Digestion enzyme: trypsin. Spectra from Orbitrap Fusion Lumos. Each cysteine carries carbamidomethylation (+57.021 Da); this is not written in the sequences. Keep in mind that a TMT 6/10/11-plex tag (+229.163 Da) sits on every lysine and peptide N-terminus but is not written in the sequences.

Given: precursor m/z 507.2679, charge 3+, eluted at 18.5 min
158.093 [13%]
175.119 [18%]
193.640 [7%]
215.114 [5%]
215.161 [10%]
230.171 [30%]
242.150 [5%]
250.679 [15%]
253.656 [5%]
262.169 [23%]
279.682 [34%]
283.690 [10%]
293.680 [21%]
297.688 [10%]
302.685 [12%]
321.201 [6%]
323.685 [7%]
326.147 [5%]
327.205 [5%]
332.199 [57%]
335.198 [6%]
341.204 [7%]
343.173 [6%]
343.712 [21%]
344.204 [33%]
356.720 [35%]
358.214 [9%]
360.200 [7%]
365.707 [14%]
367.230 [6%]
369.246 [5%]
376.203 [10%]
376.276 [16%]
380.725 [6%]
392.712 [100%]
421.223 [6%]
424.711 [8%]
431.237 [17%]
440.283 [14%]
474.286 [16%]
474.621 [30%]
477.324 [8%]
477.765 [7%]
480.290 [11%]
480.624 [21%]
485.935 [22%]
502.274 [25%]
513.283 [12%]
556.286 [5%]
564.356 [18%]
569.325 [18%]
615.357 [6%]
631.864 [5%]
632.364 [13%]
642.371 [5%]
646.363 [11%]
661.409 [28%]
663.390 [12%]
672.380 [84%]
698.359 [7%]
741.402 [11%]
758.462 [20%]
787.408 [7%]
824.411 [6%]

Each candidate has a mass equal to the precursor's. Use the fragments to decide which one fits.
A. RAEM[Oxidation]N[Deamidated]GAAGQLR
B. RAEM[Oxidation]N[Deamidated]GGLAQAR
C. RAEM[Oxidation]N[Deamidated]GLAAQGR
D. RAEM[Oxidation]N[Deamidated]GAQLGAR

Choice C, RAEM[Oxidation]N[Deamidated]GLAAQGR.

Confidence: very strong, 99%
Ions assigned: 175.119 y_1; 360.200 y_3; 431.237 y_4; 502.274 y_5; 615.357 y_6; 672.380 y_7; 787.408 y_8; 193.640 b_1^2; 293.680 b_3^2; 424.711 b_5^2; 158.093 y_1-NH3; 215.114 y_2-NH3; 343.173 y_3-NH3; 440.283 b_2-NH3; 569.325 b_3-NH3; 485.935 precursor-CH4SO^3; 242.150 internal GLA; 230.171 cleaved tag